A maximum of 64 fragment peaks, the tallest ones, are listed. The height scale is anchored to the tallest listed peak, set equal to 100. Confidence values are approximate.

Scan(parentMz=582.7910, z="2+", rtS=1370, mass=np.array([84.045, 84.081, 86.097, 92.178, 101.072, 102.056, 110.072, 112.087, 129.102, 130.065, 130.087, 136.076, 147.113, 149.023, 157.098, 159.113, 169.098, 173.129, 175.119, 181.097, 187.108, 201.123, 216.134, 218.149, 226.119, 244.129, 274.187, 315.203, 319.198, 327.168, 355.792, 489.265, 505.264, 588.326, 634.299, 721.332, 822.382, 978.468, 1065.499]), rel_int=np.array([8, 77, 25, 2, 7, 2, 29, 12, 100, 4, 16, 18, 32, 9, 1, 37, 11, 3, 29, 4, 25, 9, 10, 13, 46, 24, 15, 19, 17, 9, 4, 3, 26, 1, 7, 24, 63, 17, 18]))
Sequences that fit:
  VSGVTSEGETAK | 99%
Formula: C47H81N13O21; Backbone bonds with an ion: 10 of 11; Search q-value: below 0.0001; Measured neutral mass: 1163.567 Da; Residues the ladder does not order: G8-E9
Marked peaks: 84.045 [immonium E-H2O] | 84.081 [immonium K-NH3] | 102.056 [immonium E] | 129.102 [y1-H2O] | 130.087 [y1-NH3] | 147.113 [y1] | 157.098 [int(GV)] | 159.113 [a2] | 169.098 [b2-H2O] | 187.108 [b2] | 201.123 [y2-NH3] | 216.134 [a3] | 218.149 [y2] | 226.119 [b3-H2O] | 244.129 [b3] | 319.198 [y3] | 505.264 [y5] | 634.299 [y6] | 721.332 [y7] | 822.382 [y8] | 978.468 [y10] | 1065.499 [y11]

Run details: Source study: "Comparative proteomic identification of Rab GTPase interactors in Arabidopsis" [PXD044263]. organism=Arabidopsis thaliana. Recorded for this sample: strain: Col-0; material: roots; treatment: naphthyl acetic acid; dose: 5 µM; time: 3 days after treatment (17 days growth); medium: 0.3x Murashige and Skoog, 1% sucrose, liquid; extract: anti-GFP co-immunoprecipitation of crosslinked microsomes. Proteolysis: trypsin. The mass spectrometer was Q Exactive.